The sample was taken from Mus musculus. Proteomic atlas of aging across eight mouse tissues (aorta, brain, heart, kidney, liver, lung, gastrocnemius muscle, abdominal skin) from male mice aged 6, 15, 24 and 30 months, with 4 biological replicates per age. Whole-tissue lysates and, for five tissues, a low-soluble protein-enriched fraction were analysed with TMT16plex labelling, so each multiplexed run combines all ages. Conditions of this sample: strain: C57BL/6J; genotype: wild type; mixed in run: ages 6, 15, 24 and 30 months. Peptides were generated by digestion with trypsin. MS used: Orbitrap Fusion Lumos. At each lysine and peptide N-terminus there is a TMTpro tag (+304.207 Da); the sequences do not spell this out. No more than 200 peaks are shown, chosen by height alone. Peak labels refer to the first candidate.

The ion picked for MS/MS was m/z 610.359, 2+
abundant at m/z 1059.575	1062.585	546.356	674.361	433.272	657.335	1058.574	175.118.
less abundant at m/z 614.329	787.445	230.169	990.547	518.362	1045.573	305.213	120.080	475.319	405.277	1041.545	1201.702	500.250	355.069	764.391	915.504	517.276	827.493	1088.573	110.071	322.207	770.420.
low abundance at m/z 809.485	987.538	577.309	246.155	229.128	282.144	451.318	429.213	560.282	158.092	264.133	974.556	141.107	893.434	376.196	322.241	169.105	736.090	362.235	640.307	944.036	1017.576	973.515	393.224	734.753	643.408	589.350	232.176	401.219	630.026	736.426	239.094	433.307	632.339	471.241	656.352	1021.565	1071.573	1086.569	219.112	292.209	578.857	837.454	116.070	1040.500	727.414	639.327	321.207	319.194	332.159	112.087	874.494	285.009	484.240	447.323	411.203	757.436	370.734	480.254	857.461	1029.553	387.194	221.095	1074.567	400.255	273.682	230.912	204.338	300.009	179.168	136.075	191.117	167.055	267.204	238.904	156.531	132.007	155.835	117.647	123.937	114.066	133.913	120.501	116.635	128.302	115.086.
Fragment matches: 112.087 imm R-NH3, 120.080 imm F, 158.092 y1-NH3, 175.118 y1, 191.117 int FA-CO, 219.112 int FA, 229.128 y2-NH3, 246.155 y2, 264.133 int PPS-H2O, 282.144 int PPS, 305.213 intact tag, 332.159 int PSF, 376.196 y3-NH3, 393.224 y3, 405.277 a1, 429.213 int PPSF, 433.272 b1, 480.254 y4, 500.250 int PPSFA, 518.362 a2, 546.356 b2, 560.282 y5-NH3, 577.309 y5, 643.408 b3, 656.352 y6-H2O, 657.335 y6-NH3, 674.361 y6, 770.420 y7-NH3, 787.445 y7, 809.485 b5-H2O, 827.493 b5, 974.556 b6
Likeliest peptide: QLPPSFAR - very strong
Mods: only the fixed ones
Monoisotopic mass: 1218.7045 Da
Backbone bonds with an ion: 7 of 7
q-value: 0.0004
Organism: Mus musculus
Measured neutral mass: 1218.703 Da
Stretches of unproven order: none